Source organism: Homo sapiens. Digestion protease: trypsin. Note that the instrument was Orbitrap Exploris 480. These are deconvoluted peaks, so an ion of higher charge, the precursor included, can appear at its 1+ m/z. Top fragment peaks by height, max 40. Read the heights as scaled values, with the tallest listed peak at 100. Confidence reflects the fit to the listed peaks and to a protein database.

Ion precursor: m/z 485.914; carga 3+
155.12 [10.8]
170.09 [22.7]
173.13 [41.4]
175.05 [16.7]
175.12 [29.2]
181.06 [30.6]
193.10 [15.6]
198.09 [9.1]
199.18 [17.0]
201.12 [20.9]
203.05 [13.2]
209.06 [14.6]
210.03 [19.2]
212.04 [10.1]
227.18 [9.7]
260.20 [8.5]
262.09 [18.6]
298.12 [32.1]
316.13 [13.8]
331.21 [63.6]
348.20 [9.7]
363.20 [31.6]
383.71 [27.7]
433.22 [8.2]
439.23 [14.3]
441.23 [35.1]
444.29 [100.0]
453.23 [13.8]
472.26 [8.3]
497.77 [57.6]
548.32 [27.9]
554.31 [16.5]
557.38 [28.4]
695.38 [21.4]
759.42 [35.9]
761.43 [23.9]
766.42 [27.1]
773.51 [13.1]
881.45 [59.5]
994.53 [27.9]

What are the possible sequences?
NM(+15.99)SIIDAFK(+57.02)STR
Estimated confidence: 90%

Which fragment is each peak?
[(175.12, "y1 +R"), (363.20, "y3 +ST"), (548.32, "y4 +K(+57.02)"), (695.38, "y5 +F"), (348.20, "y5(2+)"), (766.42, "y6 +A"), (383.71, "y6(2+)"), (881.45, "y7 +D"), (441.23, "y7(2+)"), (994.53, "y8 +I"), (497.77, "y8(2+)"), (554.31, "y9(2+) +I"), (262.09, "b2 +NM(+15.99)"), (198.09, "b2-64")]

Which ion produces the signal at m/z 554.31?
m/z 554.31 is due to y9(2+), that is, the last 9 residues (IIDAFKSTR), charge 2+.

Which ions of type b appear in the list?
b2.

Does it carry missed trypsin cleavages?
Missed cleavages: none.